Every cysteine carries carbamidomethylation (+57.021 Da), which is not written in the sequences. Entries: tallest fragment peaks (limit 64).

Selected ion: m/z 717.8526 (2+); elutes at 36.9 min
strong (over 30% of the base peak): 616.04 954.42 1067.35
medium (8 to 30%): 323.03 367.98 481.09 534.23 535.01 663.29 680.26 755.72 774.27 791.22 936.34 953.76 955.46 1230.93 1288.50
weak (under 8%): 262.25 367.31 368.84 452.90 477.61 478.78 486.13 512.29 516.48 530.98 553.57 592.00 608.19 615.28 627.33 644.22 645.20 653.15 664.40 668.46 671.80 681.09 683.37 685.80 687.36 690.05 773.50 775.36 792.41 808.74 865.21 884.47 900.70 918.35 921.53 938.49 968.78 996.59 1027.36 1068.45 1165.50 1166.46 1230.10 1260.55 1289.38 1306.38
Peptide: GFYIYQEGSKN[Deamidated]K
Reliability: strong, 95%
Molecular formula: C66H95N15O21; Calculated mass: 1433.6827 Da; Matched intensity: 64%; Bond coverage: 8 of 11; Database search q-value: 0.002; Protein match: Trifunctional enzyme subunit alpha, mitochondrial (Hadha, Q8BMS1); Location: 635-646; Precursor neutral mass: 1433.691 Da
Interpreted peaks: 262.25 is y2, 367.98 is b3, 368.84 is b3 13C, 477.61 is y8^2, 481.09 is b4, 534.23 is y5, 616.04 is y10^2, 644.22 is b5, 645.20 is y6-H2O, 663.29 is y6, 664.40 is y6 13C, 680.26 is y11-H2O^2, 774.27 is y7-NH3, 775.36 is y7-NH3 13C, 791.22 is y7, 792.41 is y7 13C, 936.34 is y8-H2O, 954.42 is y8, 955.46 is y8 13C, 1027.36 is b9-H2O, 1067.35 is y9, 1068.45 is y9 13C, 1260.55 is a11, 1288.50 is b11, 1289.38 is b11 13C

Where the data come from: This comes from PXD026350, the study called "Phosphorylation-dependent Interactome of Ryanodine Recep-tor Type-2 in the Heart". In terms of species, the sample is from Mus musculus. Sample details: material: heart ventricle lysate. Proteins were proteolysed with trypsin. The fragmentation method was CID, and the measurements were made on LTQ Orbitrap Discovery. Fragment m/z values are accurate only to about 0.5.